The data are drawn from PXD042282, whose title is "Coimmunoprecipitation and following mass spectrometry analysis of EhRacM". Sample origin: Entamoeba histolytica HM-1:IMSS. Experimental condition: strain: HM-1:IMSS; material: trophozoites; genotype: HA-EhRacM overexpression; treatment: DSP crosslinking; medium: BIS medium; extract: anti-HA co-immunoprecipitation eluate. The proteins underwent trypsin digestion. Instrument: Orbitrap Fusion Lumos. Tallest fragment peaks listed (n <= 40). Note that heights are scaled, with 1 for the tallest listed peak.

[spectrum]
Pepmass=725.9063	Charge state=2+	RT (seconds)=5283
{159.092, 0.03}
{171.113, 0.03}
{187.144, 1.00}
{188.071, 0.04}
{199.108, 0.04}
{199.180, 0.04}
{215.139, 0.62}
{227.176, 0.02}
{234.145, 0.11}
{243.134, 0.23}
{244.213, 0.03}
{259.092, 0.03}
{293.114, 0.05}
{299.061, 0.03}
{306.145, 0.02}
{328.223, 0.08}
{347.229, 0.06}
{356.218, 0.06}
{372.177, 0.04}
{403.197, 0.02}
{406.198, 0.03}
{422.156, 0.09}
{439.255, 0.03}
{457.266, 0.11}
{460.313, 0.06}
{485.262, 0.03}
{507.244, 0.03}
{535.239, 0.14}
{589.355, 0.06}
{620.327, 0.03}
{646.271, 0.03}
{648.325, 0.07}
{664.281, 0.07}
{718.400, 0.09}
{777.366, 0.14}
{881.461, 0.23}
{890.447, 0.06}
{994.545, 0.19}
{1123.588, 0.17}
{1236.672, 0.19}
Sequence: TIIEIYEELISK
Confidence in the match: 0.99
Molecular formula: C67H111N13O22; Theoretical neutral mass: 1449.7967 Da; Error: +1.0 ppm; Backbone bonds with an ion: 9 of 11; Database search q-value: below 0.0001; Neutral mass: 1449.798 Da
Ions assigned: 234.145: y2, 347.229: y3, 460.313: y4, 589.355: y5, 718.400: y6, 881.461: y7, 994.545: y8, 1123.588: y9, 1236.672: y10, 215.139: b2, 328.223: b3, 457.266: b4, 439.255: b4-H2O, 187.144: a2, 199.180: internal II-CO, 227.176: internal II, 243.134: internal IE, 259.092: internal EE, 293.114: internal YE, 356.218: internal IIE, 372.177: internal EEL, 406.198: internal EIY, 422.156: internal YEE, 485.262: internal EELI, 535.239: internal EIYE